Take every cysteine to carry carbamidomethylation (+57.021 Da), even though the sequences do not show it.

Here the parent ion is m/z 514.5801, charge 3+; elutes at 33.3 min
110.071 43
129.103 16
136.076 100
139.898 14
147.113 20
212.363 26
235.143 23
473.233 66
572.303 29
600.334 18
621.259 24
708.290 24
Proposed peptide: YREGDSVYVGPDGK (prob. 90%)
Molecular formula: C67H100N18O24
Monoisotopic mass: 1540.7158 Da
Mass error: +1.7 ppm
Explained intensity: 69%
Bonds covered: 5 of 13
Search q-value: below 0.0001
Fragment ions:
m/z 129.103: y1-H2O
m/z 136.076: imm Y
m/z 147.113: y1
m/z 473.233: y5
m/z 572.303: y6
m/z 621.259: b5
m/z 708.290: b6

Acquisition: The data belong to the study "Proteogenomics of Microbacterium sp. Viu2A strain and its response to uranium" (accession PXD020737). The sample originates from Microbacterium sp. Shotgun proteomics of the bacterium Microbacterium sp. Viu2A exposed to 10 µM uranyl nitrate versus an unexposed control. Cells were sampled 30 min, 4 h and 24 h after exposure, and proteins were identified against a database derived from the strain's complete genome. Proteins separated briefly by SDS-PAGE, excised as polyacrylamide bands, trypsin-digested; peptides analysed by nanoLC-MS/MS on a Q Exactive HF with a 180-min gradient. Conditions of this sample: strain: Viu2A. Digestion was done with trypsin. The peptides were measured on Q Exactive HF.